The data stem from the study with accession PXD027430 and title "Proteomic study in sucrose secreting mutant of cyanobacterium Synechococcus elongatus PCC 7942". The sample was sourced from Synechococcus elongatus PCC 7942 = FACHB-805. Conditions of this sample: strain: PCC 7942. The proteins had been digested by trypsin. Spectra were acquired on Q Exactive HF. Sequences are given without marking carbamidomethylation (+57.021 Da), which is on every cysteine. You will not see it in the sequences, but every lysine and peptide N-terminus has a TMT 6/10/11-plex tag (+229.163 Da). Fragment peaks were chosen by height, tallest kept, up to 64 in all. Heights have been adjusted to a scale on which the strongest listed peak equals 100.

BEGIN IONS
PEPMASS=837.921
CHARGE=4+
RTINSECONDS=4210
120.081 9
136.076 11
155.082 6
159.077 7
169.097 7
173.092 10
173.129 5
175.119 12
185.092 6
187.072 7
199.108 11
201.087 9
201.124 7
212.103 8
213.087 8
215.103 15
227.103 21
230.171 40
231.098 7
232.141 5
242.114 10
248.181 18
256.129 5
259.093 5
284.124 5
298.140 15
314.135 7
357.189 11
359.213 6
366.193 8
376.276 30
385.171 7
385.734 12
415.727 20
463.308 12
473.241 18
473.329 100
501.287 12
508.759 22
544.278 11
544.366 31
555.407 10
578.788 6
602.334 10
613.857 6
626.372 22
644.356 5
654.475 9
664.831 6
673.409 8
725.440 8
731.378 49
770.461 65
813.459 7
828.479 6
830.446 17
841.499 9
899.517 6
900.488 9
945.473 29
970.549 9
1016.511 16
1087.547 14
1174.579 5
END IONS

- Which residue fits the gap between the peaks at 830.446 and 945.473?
  The observed gap, 115.027, agrees with the residue mass of aspartate (D), 115.027.

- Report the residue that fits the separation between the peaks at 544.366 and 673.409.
  The gap comes to 129.043. The residue that fits is glutamate (E), residue mass 129.043.

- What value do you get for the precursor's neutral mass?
  Multiplying (m/z − 1.00728) by 4 gives a neutral mass of 3347.655 Da.

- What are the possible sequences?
  1. AAETEVDAASATVETTATETAEEAPEAPK	confident

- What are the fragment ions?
  m/z 155.082: internal AT-18
m/z 159.077: internal AS
m/z 169.097: internal AP
m/z 173.092: internal AT
m/z 173.129: internal TV-28
m/z 187.072: internal DA
m/z 199.108: internal PE-28
m/z 201.087: internal AE
m/z 201.124: internal TV
m/z 213.087: internal ET-18
m/z 215.103: internal VD
m/z 227.103: internal PE
m/z 230.171: cleaved tag
m/z 231.098: internal ET
m/z 259.093: internal EE
m/z 298.140: internal EAP
m/z 376.276: y(1)
m/z 385.734: y(5)^2
m/z 473.329: y(2)
m/z 501.287: b(3)
m/z 544.366: y(3)
m/z 602.334: b(4)
m/z 673.409: y(4)
m/z 731.378: b(5)
m/z 770.461: y(5)
m/z 830.446: b(6)
m/z 841.499: y(6)
m/z 945.473: b(7)
m/z 970.549: y(7)
m/z 1016.511: b(8)
m/z 1087.547: b(9)
m/z 1174.579: b(10)

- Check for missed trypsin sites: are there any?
  None were missed.

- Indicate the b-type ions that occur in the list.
  b3, b4, b5, b6, b7, b8, b9 and b10.